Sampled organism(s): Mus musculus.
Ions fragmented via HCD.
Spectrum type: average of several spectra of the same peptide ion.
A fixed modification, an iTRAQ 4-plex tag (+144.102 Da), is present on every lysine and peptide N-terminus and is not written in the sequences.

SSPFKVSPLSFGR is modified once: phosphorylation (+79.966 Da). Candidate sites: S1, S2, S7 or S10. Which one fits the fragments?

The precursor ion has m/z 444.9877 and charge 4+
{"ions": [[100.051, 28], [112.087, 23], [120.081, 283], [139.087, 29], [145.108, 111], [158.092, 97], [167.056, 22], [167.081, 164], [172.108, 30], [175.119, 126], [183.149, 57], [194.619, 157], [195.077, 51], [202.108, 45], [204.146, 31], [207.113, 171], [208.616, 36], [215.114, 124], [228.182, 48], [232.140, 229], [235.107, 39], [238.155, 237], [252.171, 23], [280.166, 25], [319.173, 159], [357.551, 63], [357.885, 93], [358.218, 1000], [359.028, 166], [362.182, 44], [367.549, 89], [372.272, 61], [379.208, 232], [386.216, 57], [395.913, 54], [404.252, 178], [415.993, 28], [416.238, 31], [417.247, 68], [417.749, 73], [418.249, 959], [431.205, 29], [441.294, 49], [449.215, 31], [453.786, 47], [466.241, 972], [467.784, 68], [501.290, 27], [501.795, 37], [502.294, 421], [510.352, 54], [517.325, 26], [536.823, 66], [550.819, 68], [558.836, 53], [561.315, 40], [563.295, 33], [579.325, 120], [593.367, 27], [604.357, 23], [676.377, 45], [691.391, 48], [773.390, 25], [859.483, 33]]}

S7 is the site: SSPFKVS[Phospho]PLSFGR. A fit to y4 at 466.241, y5 at 579.325 and y6 at 676.377 is obtained with S7 and not with S10. Modification at S7 explains b2 at 319.173, b5 2+ at 418.249 and b6 2+ at 467.784; modification at S2 does not. Supporting ion data: b2 at 319.173, b5 2+ at 418.249 and b6 2+ at 467.784. Fit: S7, not S1.

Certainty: very high
Annotation: imm. R-NH3 (112.09), imm. F (120.08), cleaved tag (145.11), y1-NH3 (158.09), y1 (175.12), a1 (204.15), int. SF-CO (207.11), y2-NH3 (215.11), b1 (232.14), int. SF (235.11), b2 (319.17), y3-NH3 (362.18), int. KV (372.27), y3 (379.21), b5 2+ (418.25), y4-NH3 (449.22), y4 (466.24), b6 2+ (467.78), b7-H3PO4 2+ (502.29), int. PFK (517.33), b8-H3PO4 2+ (550.82), y9-H3PO4 2+ (558.84), y5-H2O (561.32), b4 (563.30), y5 (579.33), int. SPFK (604.36), y6 (676.38)